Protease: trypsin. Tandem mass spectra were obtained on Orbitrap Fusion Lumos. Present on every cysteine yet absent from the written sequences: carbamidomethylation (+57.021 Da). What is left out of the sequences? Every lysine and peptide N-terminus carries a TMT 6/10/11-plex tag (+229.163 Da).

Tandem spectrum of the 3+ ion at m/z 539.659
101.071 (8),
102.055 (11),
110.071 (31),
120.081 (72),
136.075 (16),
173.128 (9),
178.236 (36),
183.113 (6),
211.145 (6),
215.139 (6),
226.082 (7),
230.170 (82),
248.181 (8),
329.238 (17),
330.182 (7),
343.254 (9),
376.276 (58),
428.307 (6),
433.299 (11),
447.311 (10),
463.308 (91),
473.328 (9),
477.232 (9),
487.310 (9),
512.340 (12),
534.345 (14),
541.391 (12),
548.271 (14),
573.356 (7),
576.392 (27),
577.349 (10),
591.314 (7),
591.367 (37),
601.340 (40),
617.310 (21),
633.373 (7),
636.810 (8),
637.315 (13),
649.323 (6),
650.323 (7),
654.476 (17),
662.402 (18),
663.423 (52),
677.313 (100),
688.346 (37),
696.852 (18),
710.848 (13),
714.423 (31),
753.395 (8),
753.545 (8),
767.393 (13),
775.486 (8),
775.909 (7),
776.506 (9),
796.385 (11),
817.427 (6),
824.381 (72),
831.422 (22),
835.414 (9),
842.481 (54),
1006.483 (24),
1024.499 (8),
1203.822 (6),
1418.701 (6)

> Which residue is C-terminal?
The residue is lysine (K).

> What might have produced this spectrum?
LEELQLAGSAK
Probability correct: 0.99

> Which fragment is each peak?
y1 +K (376.28), y2 +A (447.31), y3 +S (534.35), y4 +G (591.37), y5 +A (662.40), y6 +L (775.49), b1 +L (343.25), b3 +EE (601.34), b4 +L (714.42), b5 +Q (842.48), y4-H2O (573.36), immonium Q (101.07), immonium E (102.06), cleaved tag (230.17)

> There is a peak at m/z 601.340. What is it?
m/z 601.340 is b3: the first 3 residues (LEE), charge 1+.

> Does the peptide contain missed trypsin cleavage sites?
None present.

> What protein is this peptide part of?
Myotubularin (MTM1, A0ABI7VRA0), residues 626 to 636.

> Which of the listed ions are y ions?
y1, y2, y3, y4, y5 and y6.